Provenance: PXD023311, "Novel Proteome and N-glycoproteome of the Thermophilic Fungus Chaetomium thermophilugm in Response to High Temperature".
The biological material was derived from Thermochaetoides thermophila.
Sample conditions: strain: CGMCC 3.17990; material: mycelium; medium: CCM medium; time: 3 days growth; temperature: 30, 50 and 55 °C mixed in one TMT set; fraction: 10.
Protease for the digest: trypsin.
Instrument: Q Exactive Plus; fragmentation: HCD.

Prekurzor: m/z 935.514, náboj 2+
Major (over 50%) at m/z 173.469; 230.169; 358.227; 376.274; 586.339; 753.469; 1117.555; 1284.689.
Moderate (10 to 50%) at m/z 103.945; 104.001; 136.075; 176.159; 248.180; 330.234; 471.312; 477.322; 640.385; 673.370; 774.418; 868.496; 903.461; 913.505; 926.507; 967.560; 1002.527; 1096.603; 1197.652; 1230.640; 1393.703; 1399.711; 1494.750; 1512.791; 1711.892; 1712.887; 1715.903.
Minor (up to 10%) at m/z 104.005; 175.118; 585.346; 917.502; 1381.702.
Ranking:
* [TMT6plex]-QIDSTEVDLYTK[TMT6plex], secure
Modifications: a TMT 6/10/11-plex tag on the N-terminus and a TMT 6/10/11-plex tag on K12; Molecular formula: C77[13C]8H138N16[15N]2O28; Explained intensity: 79%; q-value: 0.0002; Stretches of unproven order: none
Matched peaks: 1117.555 (b8), 586.339 (b3), 230.169 (whole tag), 358.227 (b1), 753.469 (y4), 376.274 (y1), 1284.689 (y9), 926.507 (parent-H2O^2), 903.461 (b6), 477.322 (y2), 471.312 (b2), 868.496 (y5), 1399.711 (y10), 1230.640 (b9), 1512.791 (y11), 640.385 (y3), 1002.527 (b7), 330.234 (a1), 967.560 (y6), 673.370 (b4), 1096.603 (y7), 774.418 (b5), 1197.652 (y8), 1393.703 (b10), 1494.750 (b11), 136.075 (Imm-Y), 1381.702 (y10-H2O)